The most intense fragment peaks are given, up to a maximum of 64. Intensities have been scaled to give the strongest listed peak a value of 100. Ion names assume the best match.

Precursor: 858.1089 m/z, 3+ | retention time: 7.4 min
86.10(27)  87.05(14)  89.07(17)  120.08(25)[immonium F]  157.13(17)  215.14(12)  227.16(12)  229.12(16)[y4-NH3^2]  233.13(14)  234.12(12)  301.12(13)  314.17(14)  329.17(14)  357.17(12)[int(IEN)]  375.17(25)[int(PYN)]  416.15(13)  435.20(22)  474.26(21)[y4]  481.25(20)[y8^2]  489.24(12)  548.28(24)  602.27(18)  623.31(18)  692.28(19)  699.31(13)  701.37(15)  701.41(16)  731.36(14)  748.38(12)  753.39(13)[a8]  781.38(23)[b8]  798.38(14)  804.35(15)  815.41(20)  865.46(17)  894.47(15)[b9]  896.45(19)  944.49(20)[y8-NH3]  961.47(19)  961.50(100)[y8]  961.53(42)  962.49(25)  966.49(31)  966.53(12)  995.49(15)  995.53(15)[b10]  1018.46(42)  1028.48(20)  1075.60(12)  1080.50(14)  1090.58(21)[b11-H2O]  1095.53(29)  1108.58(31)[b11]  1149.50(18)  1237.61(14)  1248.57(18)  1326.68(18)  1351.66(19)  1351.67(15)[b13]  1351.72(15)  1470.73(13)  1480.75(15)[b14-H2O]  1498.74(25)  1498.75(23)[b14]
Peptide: ASLDLSGHLTIENFLPYNLNNVK
Certainty: high
Mods: none
Elemental formula: C116H182N30O36
Theoretical neutral mass: 2571.3333 Da
Precursor error: -11.0 ppm
Bonds covered: 8 of 22
Observed mass: 2571.305 Da
Residues whose order the peaks leave open: A1-H8, E12-N13, P16-L19, N20-K23

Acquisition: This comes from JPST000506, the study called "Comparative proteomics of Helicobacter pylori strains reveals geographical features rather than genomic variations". Recorded for this sample: organism: Helicobacter pylori. Proteolysis was carried out with trypsin.